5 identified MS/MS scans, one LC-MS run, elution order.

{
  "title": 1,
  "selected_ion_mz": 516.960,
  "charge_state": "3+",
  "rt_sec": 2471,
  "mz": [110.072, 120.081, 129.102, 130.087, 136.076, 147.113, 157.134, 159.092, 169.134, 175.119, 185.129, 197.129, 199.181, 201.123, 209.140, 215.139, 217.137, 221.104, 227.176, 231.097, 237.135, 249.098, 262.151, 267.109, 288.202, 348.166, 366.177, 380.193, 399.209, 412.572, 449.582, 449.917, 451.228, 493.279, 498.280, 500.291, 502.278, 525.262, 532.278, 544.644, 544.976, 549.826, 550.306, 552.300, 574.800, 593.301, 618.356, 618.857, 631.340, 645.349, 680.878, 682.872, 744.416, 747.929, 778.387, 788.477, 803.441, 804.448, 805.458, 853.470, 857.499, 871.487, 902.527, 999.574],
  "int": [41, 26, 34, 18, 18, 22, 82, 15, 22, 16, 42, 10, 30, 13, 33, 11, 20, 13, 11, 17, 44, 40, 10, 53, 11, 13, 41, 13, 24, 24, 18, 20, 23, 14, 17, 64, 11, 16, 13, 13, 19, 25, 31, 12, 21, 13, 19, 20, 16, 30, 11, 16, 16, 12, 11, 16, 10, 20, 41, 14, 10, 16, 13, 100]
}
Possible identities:
- ALEHVPNSVRLWK [confident, 99%]
Chemical formula: C71H113N21O18
From protein: Pre-mRNA-processing factor 6 (PRPF6, O94906)
Species: Homo sapiens
Fragment ions: imm H at 110.07; y1-H2O at 129.10; y1-NH3 at 130.09; y1 at 147.11; a2 at 157.13; imm W at 159.09; b2 at 185.13; EHV-H2O internal at 348.17; EHV internal at 366.18; LEH internal at 380.19; y10³⁺ at 412.57; b4 at 451.23; y12³⁺ at 493.28; y8²⁺ at 500.29; y9²⁺ at 549.83; b5 at 550.31; b10²⁺ at 552.30; y10²⁺ at 618.36; y10²⁺ M+1 at 618.86; y11²⁺ at 682.87; y6 at 788.48; y7 at 902.53; y8 at 999.57

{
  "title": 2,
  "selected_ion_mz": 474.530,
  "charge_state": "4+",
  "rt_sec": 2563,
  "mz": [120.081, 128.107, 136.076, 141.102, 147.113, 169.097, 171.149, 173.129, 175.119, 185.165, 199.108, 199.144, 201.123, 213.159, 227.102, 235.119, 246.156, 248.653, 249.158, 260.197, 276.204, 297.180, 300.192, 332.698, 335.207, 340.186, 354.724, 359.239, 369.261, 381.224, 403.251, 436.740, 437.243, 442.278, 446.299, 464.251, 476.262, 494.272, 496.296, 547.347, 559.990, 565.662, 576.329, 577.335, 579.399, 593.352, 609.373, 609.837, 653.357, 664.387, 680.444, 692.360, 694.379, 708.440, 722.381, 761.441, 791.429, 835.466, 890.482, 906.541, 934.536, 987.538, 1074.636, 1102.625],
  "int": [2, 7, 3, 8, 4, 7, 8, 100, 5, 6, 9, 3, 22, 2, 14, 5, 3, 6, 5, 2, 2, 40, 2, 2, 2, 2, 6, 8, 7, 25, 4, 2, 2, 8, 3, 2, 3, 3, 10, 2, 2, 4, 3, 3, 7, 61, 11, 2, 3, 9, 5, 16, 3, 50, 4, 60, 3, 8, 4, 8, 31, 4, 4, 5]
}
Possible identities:
- SIVIRPLEPQ[+0.9840]PAPHLAR [fairly confident, 85%]
Chemical formula: C86H143N25O23
From protein: 116 kDa U5 small nuclear ribonucleoprotein component (EFTUD2, Q15029)
Species: Homo sapiens
Fragment ions: PA-CO internal at 141.10; PA internal at 169.10; a2 at 173.13; y1 at 175.12; IV-CO internal at 185.17; EP-CO internal at 199.11; b2 at 201.12; IV internal at 213.16; EP internal at 227.10; PH internal at 235.12; y2 at 246.16; y4²⁺ at 248.65; y5²⁺ at 297.18; b3 at 300.19; y6²⁺ at 332.70; PLE internal at 340.19; y3 at 359.24; VIR internal at 369.26; y7²⁺ at 381.22; y9²⁺ at 494.27; y4 at 496.30; y15³⁺ at 565.66; y5-NH3 at 576.33; y5 at 593.35; y6 at 664.39; y7 at 761.44; y8 at 890.48; y9 at 987.54

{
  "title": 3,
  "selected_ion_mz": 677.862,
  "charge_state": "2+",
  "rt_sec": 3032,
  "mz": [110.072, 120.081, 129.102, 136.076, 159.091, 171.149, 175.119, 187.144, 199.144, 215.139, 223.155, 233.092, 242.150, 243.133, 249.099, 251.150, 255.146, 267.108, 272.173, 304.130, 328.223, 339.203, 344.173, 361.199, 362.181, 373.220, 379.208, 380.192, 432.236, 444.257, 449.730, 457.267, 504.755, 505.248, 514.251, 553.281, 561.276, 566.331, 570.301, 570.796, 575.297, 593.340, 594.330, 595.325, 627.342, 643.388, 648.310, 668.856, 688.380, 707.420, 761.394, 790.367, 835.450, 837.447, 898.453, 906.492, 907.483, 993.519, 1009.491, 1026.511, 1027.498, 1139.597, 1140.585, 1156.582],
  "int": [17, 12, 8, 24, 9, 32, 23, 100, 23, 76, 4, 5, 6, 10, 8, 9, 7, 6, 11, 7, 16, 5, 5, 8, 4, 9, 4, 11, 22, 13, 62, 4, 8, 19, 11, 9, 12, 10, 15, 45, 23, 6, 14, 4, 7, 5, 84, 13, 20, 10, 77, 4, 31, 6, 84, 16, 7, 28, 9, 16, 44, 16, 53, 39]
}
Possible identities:
- TILQ[+0.9840]HLSEAWR [confident, 99%]
Chemical formula: C61H95N17O18
From protein: Pre-mRNA-processing-splicing factor 8 (PRPF8, Q6P2Q9)
Species: Homo sapiens
Fragment ions: imm H at 110.07; imm W at 159.09; y1 at 175.12; a2 at 187.14; b2 at 215.14; HL-CO internal at 223.16; LQ[+0.9840] internal at 243.13; HL internal at 251.15; Q[+0.9840]H internal at 267.11; b3 at 328.22; y2-NH3 at 344.17; y2 at 361.20; LQ[+0.9840]H internal at 380.19; y3 at 432.24; y7²⁺ at 449.73; b4 at 457.27; y8-H2O²⁺ at 505.25; y8²⁺ at 514.25; y4 at 561.28; a5 at 566.33; y9²⁺ at 570.80; b5 at 594.33; y10²⁺ at 627.34; y5 at 648.31; precursor-H2O²⁺ at 668.86; y6 at 761.39; y7 at 898.45; y8-H2O at 1009.49; y8 at 1027.50; y9 at 1140.59

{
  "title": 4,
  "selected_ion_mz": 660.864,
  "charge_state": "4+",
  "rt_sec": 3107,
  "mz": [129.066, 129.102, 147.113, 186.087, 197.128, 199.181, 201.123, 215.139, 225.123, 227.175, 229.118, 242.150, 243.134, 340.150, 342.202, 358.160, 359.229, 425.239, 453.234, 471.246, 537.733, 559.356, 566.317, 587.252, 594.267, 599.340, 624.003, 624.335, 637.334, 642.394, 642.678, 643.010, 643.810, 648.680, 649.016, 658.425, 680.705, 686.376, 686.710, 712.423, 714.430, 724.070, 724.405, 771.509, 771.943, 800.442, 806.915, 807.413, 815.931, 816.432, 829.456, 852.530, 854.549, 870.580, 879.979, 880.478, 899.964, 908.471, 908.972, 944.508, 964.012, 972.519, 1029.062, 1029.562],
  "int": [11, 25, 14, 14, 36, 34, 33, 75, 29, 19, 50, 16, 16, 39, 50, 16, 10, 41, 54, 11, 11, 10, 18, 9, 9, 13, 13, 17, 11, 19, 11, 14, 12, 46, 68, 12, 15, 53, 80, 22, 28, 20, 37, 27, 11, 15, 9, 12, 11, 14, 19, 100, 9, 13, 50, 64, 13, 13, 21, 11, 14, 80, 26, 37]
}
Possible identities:
- EIDLLLGQTDDTRYHVLVNLGKK [confident, 99%]
Chemical formula: C117H194N32O37
From protein: U5 small nuclear ribonucleoprotein 200 kDa helicase (SNRNP200, O75643)
Species: Homo sapiens
Fragment ions: y1-H2O at 129.10; y1 at 147.11; a2 at 215.14; b2-H2O at 225.12; b2 at 243.13; b3-H2O at 340.15; IDL internal at 342.20; b3 at 358.16; b4-H2O at 453.23; b4 at 471.25; y5 at 559.36; b5-H2O at 566.32; y17³⁺ at 648.68; y17³⁺ M+1 at 649.02; y6 at 658.43; y18³⁺ at 686.38; y18³⁺ M+1 at 686.71; y12²⁺ at 714.43; y19³⁺ at 724.07; y19³⁺ M+1 at 724.41; y7 at 771.51; y13²⁺ at 771.94; y14²⁺ at 829.46; y8 at 870.58; y15²⁺ at 879.98; y15²⁺ M+1 at 880.48; y17-NH3²⁺ at 964.01; y17²⁺ at 972.52; y18²⁺ at 1029.06; y18²⁺ M+1 at 1029.56

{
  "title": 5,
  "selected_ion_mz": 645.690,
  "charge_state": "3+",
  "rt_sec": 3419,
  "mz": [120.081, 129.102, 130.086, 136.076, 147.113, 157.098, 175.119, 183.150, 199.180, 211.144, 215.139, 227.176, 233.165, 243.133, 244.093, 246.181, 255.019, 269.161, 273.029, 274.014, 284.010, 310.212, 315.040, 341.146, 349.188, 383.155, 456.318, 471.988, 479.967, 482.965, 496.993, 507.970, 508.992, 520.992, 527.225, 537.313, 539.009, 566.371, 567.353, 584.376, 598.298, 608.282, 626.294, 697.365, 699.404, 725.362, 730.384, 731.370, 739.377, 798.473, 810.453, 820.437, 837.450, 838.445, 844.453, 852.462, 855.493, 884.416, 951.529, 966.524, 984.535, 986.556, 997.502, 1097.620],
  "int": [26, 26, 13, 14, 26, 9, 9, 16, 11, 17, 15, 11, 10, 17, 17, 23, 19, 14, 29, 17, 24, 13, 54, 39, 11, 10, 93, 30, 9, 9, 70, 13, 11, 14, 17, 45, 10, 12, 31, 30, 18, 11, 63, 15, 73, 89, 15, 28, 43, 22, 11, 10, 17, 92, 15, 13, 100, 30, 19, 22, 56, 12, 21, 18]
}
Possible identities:
- VPAGN[+0.9840]WVLIEGVDQPIVK [confident, 99%]
Chemical formula: C90H143N21O26
From protein: 116 kDa U5 small nuclear ribonucleoprotein component (EFTUD2, Q15029)
Species: Homo sapiens
Fragment ions: y1-H2O at 129.10; y1-NH3 at 130.09; y1 at 147.11; GV internal at 157.10; PI-CO internal at 183.15; LI-CO internal at 199.18; PI internal at 211.14; IE-CO internal at 215.14; LI internal at 227.18; IE internal at 243.13; DQ internal at 244.09; y2 at 246.18; PIV internal at 310.21; DQP internal at 341.15; y4 at 456.32; PAGN[+0.9840]W internal at 527.23; y5-NH3 at 567.35; y5 at 584.38; a6 at 598.30; b6-H2O at 608.28; b6 at 626.29; a7 at 697.37; y6 at 699.40; b7 at 725.36; y7 at 798.47; a8 at 810.45; b8-H2O at 820.44; b8 at 838.45; y8 at 855.49; b9 at 951.53; y9-H2O at 966.52; y9 at 984.54; y10 at 1097.62

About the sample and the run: Derived from Homo sapiens. Protease: trypsin. Fragmented by HCD.